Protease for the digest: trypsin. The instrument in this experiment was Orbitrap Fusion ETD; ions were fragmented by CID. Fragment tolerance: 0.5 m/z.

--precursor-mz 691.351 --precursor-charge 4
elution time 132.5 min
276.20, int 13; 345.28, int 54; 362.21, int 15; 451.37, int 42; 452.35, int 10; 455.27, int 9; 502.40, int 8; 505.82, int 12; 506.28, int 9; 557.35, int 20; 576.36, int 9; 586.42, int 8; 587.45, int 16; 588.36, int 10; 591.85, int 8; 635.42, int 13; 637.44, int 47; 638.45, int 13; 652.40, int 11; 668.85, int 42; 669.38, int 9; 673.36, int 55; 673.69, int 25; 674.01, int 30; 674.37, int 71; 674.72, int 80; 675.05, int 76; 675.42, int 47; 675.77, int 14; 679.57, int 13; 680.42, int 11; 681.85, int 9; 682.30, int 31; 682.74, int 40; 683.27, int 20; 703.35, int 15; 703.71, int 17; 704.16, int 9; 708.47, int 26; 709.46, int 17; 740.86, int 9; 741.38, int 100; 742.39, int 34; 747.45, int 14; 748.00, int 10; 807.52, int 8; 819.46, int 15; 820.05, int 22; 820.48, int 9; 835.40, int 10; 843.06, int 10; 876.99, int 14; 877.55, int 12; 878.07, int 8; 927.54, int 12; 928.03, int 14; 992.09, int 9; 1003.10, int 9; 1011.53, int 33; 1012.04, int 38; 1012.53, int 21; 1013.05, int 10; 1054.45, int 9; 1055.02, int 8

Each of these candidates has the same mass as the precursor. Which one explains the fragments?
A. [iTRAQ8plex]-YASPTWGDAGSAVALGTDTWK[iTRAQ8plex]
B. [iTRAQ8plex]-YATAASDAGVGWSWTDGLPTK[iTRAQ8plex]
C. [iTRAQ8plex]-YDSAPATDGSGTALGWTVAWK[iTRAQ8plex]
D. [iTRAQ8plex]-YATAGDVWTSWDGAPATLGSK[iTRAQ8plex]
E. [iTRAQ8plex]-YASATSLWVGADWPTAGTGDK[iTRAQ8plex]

Result: C, [iTRAQ8plex]-YDSAPATDGSGTALGWTVAWK[iTRAQ8plex]. The counts of b and y ions that match are 6 for A, 4 for B, 13 for C, 4 for D and 2 for E.

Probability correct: 0.90
Ions assigned: 451.37 y1, 452.35 y1 13C, 635.42 b10(2+), 637.44 y2, 638.45 y2 13C, 652.40 b3-H2O, 708.47 y3, 741.38 b4, 742.39 b4 13C, 747.45 y11(2+), 807.52 y4, 819.46 y13(2+), 876.99 y14(2+), 927.54 y15(2+), 1011.53 y17(2+)